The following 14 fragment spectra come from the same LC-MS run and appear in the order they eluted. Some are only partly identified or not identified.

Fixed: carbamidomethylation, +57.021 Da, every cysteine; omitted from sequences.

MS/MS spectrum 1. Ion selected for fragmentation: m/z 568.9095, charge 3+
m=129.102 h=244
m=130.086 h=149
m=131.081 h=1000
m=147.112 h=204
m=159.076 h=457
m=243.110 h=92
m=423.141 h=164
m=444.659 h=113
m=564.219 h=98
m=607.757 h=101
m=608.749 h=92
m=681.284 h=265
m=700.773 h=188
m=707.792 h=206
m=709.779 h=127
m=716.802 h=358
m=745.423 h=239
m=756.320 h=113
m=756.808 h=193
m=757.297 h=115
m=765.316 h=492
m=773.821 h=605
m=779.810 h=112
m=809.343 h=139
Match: SANAFSNDDKNQVEK with a calcium ion in place of two protons (+37.947 Da) (unlocalised)
Chance of being right: 90%
Not ruled out: none in contention
Organism: Bacillus atrophaeus | Precursor neutral mass: 1703.707 Da
Labelled peaks:
129.102: y1-18
130.086: y1-17
131.081: a2
147.112: y1
159.076: b2
243.110: int. NQ
607.757: y10(2+)
681.284: y11(2+)
707.792: y12-18(2+)
716.802: y12(2+)
745.423: y6
765.316: y13-17(2+)
773.821: y13(2+)
779.810: b14(2+)
809.343: y14(2+)

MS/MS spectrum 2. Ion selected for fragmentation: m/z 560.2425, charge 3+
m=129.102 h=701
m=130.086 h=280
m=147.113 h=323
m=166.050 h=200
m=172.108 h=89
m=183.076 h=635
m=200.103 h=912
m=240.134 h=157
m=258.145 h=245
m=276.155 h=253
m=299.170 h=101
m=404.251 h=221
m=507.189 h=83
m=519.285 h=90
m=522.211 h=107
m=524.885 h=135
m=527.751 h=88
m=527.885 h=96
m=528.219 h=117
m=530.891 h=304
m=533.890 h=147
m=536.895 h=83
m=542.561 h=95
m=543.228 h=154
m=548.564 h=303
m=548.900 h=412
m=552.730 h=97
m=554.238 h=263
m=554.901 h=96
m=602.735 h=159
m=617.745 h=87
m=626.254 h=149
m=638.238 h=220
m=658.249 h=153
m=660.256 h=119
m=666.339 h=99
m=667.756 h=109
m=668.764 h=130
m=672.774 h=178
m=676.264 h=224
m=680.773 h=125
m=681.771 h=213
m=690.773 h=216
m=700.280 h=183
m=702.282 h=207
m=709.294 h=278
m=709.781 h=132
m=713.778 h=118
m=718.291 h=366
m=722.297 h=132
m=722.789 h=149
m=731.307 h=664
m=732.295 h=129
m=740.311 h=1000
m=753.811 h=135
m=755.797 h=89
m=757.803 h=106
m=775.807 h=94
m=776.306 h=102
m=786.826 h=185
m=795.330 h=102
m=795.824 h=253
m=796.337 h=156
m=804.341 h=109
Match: AQVEETTSEFDKEK and a calcium ion in place of two protons (+37.947 Da), position not fixed by the fragments
Chance of being right: 90%
Not ruled out: none in contention
Organism: Bacillus atrophaeus | Precursor neutral mass: 1677.706 Da
Labelled peaks:
129.102: y1-18
130.086: y1-17
147.113: y1
172.108: a2
183.076: b2-17
200.103: b2
258.145: y2-18
276.155: y2
299.170: b3
404.251: y3
554.238: parent-18(3+)
617.745: y10-17(2+)
626.254: y10(2+)
666.339: y5
681.771: y11-18(2+)
690.773: y11(2+)
702.282: b12(2+)
731.307: y12-18(2+)
740.311: y12(2+)
757.803: b13-18(2+)
795.330: y13-18(2+)
795.824: y13-17(2+)
804.341: y13(2+)

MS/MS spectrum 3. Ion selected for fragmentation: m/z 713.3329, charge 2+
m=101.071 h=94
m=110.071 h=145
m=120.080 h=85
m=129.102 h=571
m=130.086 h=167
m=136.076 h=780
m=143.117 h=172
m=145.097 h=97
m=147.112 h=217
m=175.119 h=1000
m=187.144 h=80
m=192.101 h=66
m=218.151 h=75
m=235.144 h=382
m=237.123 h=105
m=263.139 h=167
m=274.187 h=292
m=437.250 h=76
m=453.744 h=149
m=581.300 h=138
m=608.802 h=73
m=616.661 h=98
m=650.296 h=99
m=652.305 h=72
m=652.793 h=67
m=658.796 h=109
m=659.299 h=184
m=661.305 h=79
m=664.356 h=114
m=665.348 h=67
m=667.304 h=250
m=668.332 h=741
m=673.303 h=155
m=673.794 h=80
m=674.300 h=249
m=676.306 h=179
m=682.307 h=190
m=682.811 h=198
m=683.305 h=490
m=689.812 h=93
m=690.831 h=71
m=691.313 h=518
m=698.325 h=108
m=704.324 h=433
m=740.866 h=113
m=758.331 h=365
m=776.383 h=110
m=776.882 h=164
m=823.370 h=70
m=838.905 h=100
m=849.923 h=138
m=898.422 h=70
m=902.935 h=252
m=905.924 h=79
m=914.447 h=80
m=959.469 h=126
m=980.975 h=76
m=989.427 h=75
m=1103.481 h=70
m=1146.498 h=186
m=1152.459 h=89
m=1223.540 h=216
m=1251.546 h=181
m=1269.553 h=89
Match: VYSGTLDSGSYVR, carrying a sodium ion in place of a proton (+21.982 Da) at an undetermined site
Chance of being right: 90%
Not ruled out: none in contention
Organism: Bacillus atrophaeus | Precursor neutral mass: 1424.651 Da
Labelled peaks:
136.076: imm(Y)
175.119: y1
235.144: a2
263.139: b2
274.187: y2
437.250: y3
581.300: y5
668.332: y6
704.324: parent-18(2+)
758.331: b7
1146.498: y11-17
1251.546: b12

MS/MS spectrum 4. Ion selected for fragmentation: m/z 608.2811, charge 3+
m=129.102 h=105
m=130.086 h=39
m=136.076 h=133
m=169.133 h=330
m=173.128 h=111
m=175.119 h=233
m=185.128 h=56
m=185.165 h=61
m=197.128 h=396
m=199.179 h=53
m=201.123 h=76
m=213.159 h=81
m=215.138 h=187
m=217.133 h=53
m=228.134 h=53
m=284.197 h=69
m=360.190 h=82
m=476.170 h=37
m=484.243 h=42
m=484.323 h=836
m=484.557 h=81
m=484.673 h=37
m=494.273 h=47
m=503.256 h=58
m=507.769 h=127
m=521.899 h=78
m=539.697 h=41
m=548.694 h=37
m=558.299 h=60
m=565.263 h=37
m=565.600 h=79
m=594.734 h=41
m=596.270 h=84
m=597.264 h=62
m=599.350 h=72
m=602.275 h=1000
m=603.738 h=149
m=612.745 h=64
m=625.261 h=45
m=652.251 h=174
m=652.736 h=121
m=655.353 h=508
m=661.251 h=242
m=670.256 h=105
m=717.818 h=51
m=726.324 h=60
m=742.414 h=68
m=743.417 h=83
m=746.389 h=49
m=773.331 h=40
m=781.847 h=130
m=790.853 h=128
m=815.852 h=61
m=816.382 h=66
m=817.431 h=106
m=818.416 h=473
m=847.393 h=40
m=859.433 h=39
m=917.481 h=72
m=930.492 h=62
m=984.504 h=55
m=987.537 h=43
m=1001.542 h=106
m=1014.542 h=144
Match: EIENEWEQKDPLVR, carrying a calcium ion in place of two protons (+37.947 Da) at an undetermined site
Chance of being right: 40%
Not ruled out: none in contention
Precursor neutral mass: 1821.821 Da
Labelled peaks:
175.119: y1
185.165: int. LV-28
213.159: int. LV
215.138: a2
484.323: y4
484.557: y11(3+)
565.263: y13(3+)
599.350: y5
602.275: parent-18(3+)
603.738: b9-18(2+)
612.745: b9(2+)
661.251: b10-18(2+)
670.256: b10(2+)
717.818: y11-17(2+)
781.847: y12-18(2+)
790.853: y12(2+)
815.852: b13-18(2+)
847.393: y13(2+)

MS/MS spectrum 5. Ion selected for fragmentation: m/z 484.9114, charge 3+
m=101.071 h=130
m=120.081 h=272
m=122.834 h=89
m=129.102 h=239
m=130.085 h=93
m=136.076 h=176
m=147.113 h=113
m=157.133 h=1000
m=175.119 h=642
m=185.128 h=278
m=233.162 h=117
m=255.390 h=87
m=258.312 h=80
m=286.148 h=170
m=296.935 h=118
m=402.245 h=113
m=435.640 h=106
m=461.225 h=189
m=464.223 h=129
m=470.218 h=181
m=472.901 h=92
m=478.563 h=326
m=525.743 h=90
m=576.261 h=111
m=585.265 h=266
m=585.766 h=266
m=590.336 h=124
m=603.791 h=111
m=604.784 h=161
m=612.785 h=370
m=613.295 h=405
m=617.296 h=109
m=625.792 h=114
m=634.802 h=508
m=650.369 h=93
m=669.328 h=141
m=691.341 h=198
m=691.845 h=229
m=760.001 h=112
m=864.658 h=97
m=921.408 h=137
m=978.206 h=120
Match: ALVTELAYLHER, carrying a calcium ion in place of two protons (+37.947 Da) at an undetermined site
Chance of being right: 40%
Not ruled out: none in contention
Precursor neutral mass: 1451.712 Da
Labelled peaks:
136.076: imm(Y)
157.133: a2
175.119: y1
185.128: b2
470.218: y7(2+)
576.261: y9-18(2+)
585.265: y9(2+)
585.766: y9(2+) M+1
625.792: y10-18(2+)
634.802: y10(2+)
691.341: y11(2+)
691.845: y11(2+) M+1

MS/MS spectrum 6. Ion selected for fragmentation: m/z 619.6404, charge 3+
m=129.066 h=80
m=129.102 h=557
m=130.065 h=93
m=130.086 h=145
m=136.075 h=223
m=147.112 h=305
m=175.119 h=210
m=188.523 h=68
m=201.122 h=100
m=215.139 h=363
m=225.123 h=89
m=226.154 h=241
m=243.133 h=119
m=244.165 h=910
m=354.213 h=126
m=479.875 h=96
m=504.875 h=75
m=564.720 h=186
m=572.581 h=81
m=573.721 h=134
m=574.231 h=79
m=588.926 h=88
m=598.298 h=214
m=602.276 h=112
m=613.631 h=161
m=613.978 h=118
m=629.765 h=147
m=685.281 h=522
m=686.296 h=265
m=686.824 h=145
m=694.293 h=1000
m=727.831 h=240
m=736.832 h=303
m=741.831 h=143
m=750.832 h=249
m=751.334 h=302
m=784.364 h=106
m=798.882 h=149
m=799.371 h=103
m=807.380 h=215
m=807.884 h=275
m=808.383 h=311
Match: ELLEEHNAGDIQIIPK and a calcium ion in place of two protons (+37.947 Da), position not fixed by the fragments
Chance of being right: 40%
Not ruled out: none in contention
Precursor neutral mass: 1855.899 Da
Labelled peaks:
129.066: int. AG
129.102: y1-18
130.086: y1-17
147.112: y1
215.139: a2
225.123: b2-18
226.154: y2-18
243.133: b2
244.165: y2
564.720: b10-18(2+)
573.721: b10(2+)
613.631: parent-18(3+)
685.281: b12-18(2+)
686.824: y12(2+)
694.293: b12(2+)
741.831: b13-18(2+)
750.832: b13(2+)
751.334: b13(2+) M+1
798.882: y14-18(2+)
799.371: y14-17(2+)
807.380: b14(2+)
807.884: y14(2+)
808.383: y14(2+) M+1

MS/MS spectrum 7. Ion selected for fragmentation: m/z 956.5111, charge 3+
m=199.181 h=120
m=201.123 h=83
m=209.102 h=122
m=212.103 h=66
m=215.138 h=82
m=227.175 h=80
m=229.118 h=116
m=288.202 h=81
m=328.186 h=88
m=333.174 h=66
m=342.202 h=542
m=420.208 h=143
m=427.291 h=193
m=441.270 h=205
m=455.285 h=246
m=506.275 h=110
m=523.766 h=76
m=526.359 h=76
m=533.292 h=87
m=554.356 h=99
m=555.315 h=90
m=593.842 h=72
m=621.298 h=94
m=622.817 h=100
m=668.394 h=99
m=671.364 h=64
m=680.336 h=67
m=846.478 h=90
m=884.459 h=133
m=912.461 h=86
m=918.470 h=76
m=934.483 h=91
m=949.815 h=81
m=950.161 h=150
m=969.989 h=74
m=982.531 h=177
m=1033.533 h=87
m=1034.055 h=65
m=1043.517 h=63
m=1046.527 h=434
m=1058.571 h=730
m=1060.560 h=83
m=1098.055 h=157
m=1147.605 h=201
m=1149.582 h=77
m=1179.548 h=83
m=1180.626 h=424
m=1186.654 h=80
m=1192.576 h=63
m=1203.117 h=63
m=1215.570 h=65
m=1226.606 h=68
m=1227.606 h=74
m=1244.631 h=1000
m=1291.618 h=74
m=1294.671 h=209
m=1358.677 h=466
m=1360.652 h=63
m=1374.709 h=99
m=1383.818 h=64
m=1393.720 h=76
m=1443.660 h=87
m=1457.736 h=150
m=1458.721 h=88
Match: LTTQQVEKDFTSLGMKPDTIVLSGEK selected as M+2
Chance of being right: 90%
Not ruled out: none in contention
Modifications: none | Monoisotopic mass: 2864.4841 Da | Explained intensity: 28% | Organism: Bacillus atrophaeus | Precursor neutral mass: 2866.511 Da (M+2 peak)
Labelled peaks:
215.138: b2
333.174: y3
420.208: y4
427.291: int. TIVL
533.292: y5
593.842: y11(2+)
671.364: b6
846.478: y8
949.815: parent-18(3+)
950.161: parent-17(3+)
1033.533: y19(2+)
1043.517: b9
1058.571: y10
1098.055: y20(2+)
1147.605: y21(2+)
1186.654: y11
1203.117: y22-17(2+)
1291.618: b11
1360.652: b12-18
1374.709: y13

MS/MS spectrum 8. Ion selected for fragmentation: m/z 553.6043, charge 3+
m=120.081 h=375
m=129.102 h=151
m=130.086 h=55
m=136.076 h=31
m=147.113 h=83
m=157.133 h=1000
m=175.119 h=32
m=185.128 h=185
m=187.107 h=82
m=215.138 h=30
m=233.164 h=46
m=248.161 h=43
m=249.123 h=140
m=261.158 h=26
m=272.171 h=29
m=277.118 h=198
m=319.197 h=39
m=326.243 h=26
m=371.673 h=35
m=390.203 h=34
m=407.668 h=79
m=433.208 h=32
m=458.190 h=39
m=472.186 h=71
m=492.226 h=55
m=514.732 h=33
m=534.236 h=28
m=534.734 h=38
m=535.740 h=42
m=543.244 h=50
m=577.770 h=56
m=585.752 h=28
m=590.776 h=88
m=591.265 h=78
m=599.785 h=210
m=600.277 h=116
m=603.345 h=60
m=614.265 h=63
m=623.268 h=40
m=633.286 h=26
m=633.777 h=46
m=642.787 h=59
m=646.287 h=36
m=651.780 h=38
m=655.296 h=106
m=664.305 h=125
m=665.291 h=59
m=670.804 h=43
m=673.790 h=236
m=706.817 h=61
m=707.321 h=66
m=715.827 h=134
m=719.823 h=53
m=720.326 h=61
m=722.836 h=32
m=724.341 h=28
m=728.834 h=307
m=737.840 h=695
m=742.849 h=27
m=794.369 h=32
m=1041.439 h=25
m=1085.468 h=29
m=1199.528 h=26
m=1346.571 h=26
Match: AIFEISDEINGLATK and a calcium ion in place of two protons (+37.947 Da), position not fixed by the fragments
Chance of being right: 90%
Not ruled out: none in contention
Organism: Bacillus atrophaeus | Precursor neutral mass: 1657.791 Da
Labelled peaks:
120.081: imm(F)
129.102: y1-18
130.086: y1-17
147.113: y1
157.133: a2
185.128: b2
233.164: int. IF-28
248.161: y2
249.123: int. FE-28
261.158: int. IF
277.118: int. FE
319.197: y3
390.203: int. IFE
433.208: y8-18(2+)
492.226: y13(3+)
534.236: y10-18(2+)
534.734: y10-17(2+)
543.244: y10(2+)
590.776: y11-18(2+)
599.785: y11(2+)
603.345: y6
655.296: y12-18(2+)
664.305: y12(2+)
728.834: y13-18(2+)
737.840: y13(2+)
1085.468: y10

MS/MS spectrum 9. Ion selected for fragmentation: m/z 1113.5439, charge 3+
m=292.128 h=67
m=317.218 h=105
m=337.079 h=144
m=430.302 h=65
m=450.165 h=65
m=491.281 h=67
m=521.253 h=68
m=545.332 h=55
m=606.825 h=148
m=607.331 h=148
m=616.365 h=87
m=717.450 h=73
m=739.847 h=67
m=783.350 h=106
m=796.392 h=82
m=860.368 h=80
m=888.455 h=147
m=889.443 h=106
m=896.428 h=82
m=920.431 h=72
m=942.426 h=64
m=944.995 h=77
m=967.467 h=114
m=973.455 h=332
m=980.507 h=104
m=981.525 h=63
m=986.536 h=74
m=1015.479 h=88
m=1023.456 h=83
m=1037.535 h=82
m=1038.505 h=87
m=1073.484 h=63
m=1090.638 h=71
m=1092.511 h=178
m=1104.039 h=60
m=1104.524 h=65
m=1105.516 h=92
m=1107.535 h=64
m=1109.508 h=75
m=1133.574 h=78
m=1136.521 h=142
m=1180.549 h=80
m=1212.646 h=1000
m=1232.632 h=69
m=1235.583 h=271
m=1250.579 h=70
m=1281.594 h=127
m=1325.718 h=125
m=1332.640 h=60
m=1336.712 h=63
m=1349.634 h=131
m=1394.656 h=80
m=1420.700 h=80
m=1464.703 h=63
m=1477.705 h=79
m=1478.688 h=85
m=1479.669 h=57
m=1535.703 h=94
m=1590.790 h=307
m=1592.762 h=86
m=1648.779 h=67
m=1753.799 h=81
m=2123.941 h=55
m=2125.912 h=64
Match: MHGLGNSYIYVNQ[Deamidated]FEEQLPEEQLADIAVK selected as M+2
Chance of being right: 35%
Not ruled out: MHGLGNSYIYVNQFEEQLPEEQLADIAVK selected as M+3 (confidence 25%); MHGLGNSYIYVNQFEEQ[Deamidated]LPEEQLADIAVK selected as M+2 (confidence 20%); MHGLGNSYIYVN[Deamidated]QFEEQLPEEQLADIAVK selected as M+2 (confidence 5%)
Either deamidation, or the instrument picked a heavier isotope.
Organism: Bacillus atrophaeus | Precursor neutral mass: 3337.610 Da (M+2 peak)
Labelled peaks (first sequence):
317.218: y3
430.302: y4
545.332: y5
606.825: y11(2+)
607.331: y11(2+) M+1
616.365: y6
739.847: b13(2+)
860.368: b8
942.426: b16(2+)
973.455: b9
986.536: y9
1136.521: b10
1212.646: y11
1235.583: b11
1325.718: y12
1349.634: b12
1478.688: b13

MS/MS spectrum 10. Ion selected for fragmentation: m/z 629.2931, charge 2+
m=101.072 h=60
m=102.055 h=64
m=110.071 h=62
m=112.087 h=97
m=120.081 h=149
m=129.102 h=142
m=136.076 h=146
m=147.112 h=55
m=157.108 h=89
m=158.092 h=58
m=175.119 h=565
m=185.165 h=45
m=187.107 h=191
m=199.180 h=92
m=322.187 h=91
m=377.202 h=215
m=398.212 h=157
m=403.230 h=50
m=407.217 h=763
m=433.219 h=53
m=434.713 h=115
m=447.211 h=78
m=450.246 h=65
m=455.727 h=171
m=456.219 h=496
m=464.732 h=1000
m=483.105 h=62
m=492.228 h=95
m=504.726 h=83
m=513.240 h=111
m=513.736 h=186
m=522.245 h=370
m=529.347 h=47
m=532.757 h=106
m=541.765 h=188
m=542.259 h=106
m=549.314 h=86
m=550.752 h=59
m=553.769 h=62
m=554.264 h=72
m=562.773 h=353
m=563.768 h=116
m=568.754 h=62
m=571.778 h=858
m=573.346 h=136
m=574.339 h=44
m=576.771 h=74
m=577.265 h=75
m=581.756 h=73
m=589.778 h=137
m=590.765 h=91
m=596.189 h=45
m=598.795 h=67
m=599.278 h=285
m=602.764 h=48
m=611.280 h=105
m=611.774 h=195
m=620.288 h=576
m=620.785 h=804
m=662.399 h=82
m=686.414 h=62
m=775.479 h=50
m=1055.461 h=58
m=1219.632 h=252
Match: DVDDLIVQFR, carrying a calcium ion in place of two protons (+37.947 Da) at an undetermined site
Chance of being right: 90%
Not ruled out: none in contention
Organism: Bacillus atrophaeus | Precursor neutral mass: 1256.572 Da
Labelled peaks:
101.072: imm(Q)
112.087: imm(R-17)
120.081: imm(F)
157.108: y1-18
158.092: y1-17
175.119: y1
187.107: a2
322.187: y2
433.219: y3-17
450.246: y3
483.105: b4
513.240: y8-18(2+)
513.736: y8-17(2+)
522.245: y8(2+)
549.314: y4
562.773: y9-18(2+)
571.778: y9(2+)
596.189: b5
620.288: parent-18(2+)
620.785: parent-17(2+)
662.399: y5
775.479: y6

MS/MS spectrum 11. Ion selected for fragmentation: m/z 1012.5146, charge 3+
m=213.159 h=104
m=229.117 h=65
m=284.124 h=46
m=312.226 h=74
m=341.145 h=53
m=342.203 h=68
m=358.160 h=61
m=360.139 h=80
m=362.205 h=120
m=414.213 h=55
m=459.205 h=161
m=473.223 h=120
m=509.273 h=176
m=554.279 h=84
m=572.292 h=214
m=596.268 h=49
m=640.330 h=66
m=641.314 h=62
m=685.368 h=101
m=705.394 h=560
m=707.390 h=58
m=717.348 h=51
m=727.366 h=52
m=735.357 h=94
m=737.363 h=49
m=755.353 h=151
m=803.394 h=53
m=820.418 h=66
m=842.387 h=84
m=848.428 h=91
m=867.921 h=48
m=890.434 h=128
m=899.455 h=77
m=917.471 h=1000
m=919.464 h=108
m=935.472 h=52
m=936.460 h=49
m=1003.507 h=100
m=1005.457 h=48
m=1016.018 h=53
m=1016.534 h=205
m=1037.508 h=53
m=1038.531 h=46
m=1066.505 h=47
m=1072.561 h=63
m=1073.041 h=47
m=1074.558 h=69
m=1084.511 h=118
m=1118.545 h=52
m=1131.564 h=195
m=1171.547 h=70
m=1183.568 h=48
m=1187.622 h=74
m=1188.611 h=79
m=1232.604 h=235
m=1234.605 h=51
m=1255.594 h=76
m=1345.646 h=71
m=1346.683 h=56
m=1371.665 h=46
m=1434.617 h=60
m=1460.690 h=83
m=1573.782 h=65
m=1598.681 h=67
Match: ITEEVIYSPADGSVIDLTDVPDPVFSQK selected as M+1
Chance of being right: 99%
Not ruled out: none in contention
Modifications: none | Monoisotopic mass: 3033.5070 Da | Explained intensity: 60% | Organism: Bacillus atrophaeus | Precursor neutral mass: 3034.522 Da (M+1 peak)
Labelled peaks:
213.159: int. VI
229.117: int. EV
284.124: int. PAD
341.145: int. PADG
342.203: int. EVI
358.160: int. EEV
360.139: int. TEE
362.205: y3
459.205: int. TEEV
473.223: b4
509.273: y4
554.279: b5-18
572.292: b5
685.368: b6
705.394: y6
803.394: y7-17
820.418: y7
848.428: b7
899.455: y8-18
917.471: y8
935.472: b8
1016.534: y9
1131.564: y10
1232.604: y11
1573.782: y14

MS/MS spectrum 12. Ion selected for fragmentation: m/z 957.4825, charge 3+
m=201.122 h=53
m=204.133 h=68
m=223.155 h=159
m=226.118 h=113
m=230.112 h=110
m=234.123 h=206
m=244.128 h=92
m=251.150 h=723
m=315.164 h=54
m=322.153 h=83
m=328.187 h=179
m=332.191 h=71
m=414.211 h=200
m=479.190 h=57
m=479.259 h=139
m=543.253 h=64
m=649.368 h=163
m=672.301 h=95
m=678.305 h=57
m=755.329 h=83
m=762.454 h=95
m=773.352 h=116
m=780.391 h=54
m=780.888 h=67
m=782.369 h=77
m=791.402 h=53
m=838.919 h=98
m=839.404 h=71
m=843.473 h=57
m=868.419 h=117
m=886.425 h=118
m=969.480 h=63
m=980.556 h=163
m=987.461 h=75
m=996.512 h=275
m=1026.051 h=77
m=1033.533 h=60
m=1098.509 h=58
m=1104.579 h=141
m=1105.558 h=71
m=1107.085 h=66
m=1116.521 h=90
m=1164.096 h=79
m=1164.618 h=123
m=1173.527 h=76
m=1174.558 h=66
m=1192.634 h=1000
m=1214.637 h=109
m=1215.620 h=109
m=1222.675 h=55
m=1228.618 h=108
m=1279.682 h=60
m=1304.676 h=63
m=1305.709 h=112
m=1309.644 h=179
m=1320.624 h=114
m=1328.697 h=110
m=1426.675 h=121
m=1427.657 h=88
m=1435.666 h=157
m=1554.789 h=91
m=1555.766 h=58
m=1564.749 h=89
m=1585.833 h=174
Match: LHYEETITEGFDKIPDAFLGLFQGK selected as M+2
Chance of being right: 90%
Not ruled out: none in contention
Modifications: none | Monoisotopic mass: 2867.4382 Da | Explained intensity: 58% | Organism: Bacillus atrophaeus | Precursor neutral mass: 2869.426 Da (M+2 peak)
Labelled peaks:
204.133: y2
223.155: a2
244.128: int. DK
251.150: b2
315.164: y3-17
332.191: y3
414.211: b3
479.259: y4
543.253: b4
649.368: y6
672.301: b5
755.329: b6-18
762.454: y7
773.352: b6
782.369: b13(2+)
838.919: b14(2+)
868.419: b7-18
886.425: b7
969.480: b8-18
980.556: y9
987.461: b8
1098.509: b9-18
1116.521: b9
1173.527: b10
1192.634: y11
1305.709: y12
1309.644: y23(2+)
1320.624: b11
1435.666: b12

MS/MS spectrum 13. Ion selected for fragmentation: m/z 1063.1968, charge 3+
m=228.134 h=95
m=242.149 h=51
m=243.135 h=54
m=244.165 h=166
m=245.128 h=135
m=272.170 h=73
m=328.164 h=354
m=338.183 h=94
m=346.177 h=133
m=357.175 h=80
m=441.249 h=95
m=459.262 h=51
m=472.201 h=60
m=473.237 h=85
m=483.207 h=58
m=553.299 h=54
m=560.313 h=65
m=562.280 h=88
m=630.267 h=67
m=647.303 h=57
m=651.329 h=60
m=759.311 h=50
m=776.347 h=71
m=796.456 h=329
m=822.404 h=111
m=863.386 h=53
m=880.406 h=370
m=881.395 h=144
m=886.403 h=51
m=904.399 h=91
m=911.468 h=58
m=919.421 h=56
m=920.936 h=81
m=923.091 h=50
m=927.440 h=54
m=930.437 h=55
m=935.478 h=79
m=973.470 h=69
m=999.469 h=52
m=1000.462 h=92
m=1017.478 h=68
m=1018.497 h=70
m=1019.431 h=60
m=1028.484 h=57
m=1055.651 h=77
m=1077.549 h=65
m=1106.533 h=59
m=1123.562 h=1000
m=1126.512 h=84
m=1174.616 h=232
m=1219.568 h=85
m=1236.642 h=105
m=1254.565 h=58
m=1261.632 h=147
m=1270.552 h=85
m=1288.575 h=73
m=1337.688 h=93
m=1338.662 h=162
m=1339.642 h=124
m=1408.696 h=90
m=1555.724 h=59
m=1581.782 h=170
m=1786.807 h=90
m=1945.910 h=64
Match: QIEEFEQLDSSIGQPFTIPDDPLLNDPK selected as M+2
Chance of being right: 90%
Not ruled out: none in contention
Modifications: none | Monoisotopic mass: 3184.5452 Da | Explained intensity: 56% | Organism: Bacillus atrophaeus | Precursor neutral mass: 3186.569 Da (M+2 peak)
Labelled peaks:
228.134: int. LN
242.149: b2
243.135: int. IE
244.165: y2
245.128: int. PF
328.164: int. PFT-18
346.177: int. PFT
357.175: int. QLD
459.262: int. PFTI
473.237: y4
483.207: b4-17
553.299: int. PLLND
562.280: y10(2+)
630.267: b5-17
647.303: b5
651.329: int. PDDPLL
759.311: b6-17
776.347: b6
796.456: y7
886.403: b7-18
904.399: b7
911.468: y8
999.469: b8-18
1000.462: b8-17
1017.478: b8
1106.533: y10-17
1123.562: y10
1236.642: y11
1261.632: y23-17(2+)
1288.575: b11-18
1337.688: y12

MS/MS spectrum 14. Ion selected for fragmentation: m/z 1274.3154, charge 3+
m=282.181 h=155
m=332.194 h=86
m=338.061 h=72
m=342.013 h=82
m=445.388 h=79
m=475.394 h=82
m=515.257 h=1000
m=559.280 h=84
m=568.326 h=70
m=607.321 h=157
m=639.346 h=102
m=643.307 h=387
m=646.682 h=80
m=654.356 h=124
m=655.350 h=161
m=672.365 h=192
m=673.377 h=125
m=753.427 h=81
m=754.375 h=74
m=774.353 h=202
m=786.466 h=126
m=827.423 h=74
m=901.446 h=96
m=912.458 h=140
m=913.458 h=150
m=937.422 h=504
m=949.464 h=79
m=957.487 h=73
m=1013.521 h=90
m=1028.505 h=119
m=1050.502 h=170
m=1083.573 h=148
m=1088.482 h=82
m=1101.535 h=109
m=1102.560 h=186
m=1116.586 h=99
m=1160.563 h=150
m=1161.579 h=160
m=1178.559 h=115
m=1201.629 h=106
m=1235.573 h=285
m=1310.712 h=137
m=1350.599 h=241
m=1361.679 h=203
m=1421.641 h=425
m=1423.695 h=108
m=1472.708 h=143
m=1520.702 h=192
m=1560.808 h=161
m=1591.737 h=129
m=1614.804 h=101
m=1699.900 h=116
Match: INSPLFPNTVAGVIFEPLAFTAVADGQIYMQPNER selected as M+1
Chance of being right: 90%
Not ruled out: none in contention
Modifications: none | Monoisotopic mass: 3818.9342 Da | Explained intensity: 58% | Organism: Bacillus atrophaeus | Precursor neutral mass: 3819.924 Da (M+1 peak)
Labelled peaks:
282.181: int. PLA
332.194: int. LAF
515.257: y4
643.307: y5
654.356: b6-18
655.350: b6-17
672.365: b6
774.353: y6
937.422: y7
1050.502: y8
1083.573: b10
1160.563: y9-18
1178.559: y9
1235.573: y10
1310.712: b13
1350.599: y11
1421.641: y12
1520.702: y13
1591.737: y14
1699.900: b16

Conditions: Source species: Bacillus atrophaeus ATCC 9372. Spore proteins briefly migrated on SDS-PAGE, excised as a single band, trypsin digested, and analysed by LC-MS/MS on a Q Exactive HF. Sample conditions: strain: ATCC 9372; material: spores; extract: SDS-PAGE single band, trypsin digest. The proteins were cleaved with trypsin. Measurements were performed with Q Exactive HF as the instrument.